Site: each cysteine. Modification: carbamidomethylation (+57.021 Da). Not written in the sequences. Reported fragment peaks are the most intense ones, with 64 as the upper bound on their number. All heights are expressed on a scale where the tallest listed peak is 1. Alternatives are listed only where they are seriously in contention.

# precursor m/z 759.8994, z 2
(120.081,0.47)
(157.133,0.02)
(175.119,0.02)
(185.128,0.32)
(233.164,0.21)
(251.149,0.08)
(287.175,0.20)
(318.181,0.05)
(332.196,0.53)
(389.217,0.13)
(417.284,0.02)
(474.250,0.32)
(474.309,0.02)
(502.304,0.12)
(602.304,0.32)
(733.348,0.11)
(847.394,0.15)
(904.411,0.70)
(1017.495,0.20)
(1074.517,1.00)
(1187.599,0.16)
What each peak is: 120.081 F immonium, 157.133 a2+, 175.119 y1+, 185.128 b2+, 318.181 int(FIG), 332.196 b3+, 389.217 int(AFIG), 474.250 y4+, 474.309 a5+, 502.304 b5+, 602.304 y6+, 733.348 y7+, 847.394 y8+, 904.411 y9+, 1017.495 y10+, 1074.517 y11+, 1187.599 y12+
Suggested sequence: IAFIGLGNMGAPMAR
P(correct): 99%
Not ruled out: -
Molecular formula: C67H111N19O17S2; Calculated monoisotopic mass: 1517.7847 Da; Precursor error: -0.3 ppm; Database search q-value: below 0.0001; Protein match: 3-hydroxyisobutyrate dehydrogenase (mmsB, Q88E02); Protein positions: 3-17; Species: Pseudomonas putida; Neutral mass: 1517.784 Da; Order taken from the database: I1-A2, G10-A11, P12-A14

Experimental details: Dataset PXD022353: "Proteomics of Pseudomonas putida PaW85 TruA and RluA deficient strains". The biological source of the sample is Pseudomonas putida KT2440. Recorded for this sample: strain: PaW85 (KT2440 isogenic); material: whole cells; genotype: rluA deletion; medium: M9 glucose + casamino acids; time: mid-log phase. Digestion protease: trypsin. Analysis was carried out on LTQ Orbitrap XL.